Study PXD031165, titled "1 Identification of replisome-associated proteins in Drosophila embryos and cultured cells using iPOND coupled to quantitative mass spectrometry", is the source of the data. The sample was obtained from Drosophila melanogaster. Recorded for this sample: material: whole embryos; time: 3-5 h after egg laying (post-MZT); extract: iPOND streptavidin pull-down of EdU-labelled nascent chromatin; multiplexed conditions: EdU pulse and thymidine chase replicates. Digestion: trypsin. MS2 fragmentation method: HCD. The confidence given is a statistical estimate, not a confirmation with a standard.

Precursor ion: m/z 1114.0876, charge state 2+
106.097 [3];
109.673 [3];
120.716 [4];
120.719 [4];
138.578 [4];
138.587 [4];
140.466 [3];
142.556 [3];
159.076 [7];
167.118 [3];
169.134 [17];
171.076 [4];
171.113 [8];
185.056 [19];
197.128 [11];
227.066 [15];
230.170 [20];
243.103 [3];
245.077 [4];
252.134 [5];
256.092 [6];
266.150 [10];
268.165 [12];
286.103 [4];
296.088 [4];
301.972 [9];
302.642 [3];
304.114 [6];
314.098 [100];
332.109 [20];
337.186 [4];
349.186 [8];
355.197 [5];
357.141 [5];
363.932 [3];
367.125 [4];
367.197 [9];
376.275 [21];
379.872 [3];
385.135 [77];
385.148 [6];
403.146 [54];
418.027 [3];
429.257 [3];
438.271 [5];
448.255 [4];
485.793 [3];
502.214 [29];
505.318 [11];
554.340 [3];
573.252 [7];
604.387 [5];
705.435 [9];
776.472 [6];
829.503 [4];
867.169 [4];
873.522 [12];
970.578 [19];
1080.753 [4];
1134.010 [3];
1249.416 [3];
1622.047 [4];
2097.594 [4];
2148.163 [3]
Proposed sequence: (ac)-SDSAVATSASPVAAPPATVEK(tmt) - 0.99
Chemical formula: C93[13C]4H160N23[15N]O35
Error: +1.1 ppm
Intensity explained: 75%
Bond coverage: 12 of 20
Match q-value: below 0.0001
Precursor neutral mass: 2226.161 Da
Stretches of unproven order: S1-D2, T7-A14
Annotated peaks: 159.076: internal SA; 169.134: internal PV-CO; 171.113: internal AV; 197.128: internal PV; 227.066: b2-H2O; 230.170: tag ion; 245.077: b2; 266.150: internal APP; 268.165: internal PVA; 304.114: a3; 314.098: b3-H2O; 332.109: b3; 337.186: internal AAPP; 355.197: internal ASPV; 367.197: internal PPAT; 376.275: y1; 385.135: b4-H2O; 403.146: b4; 502.214: b5; 505.318: y2; 573.252: b6; 604.387: y3; 705.435: y4; 776.472: y5; 873.522: y6; 970.578: y7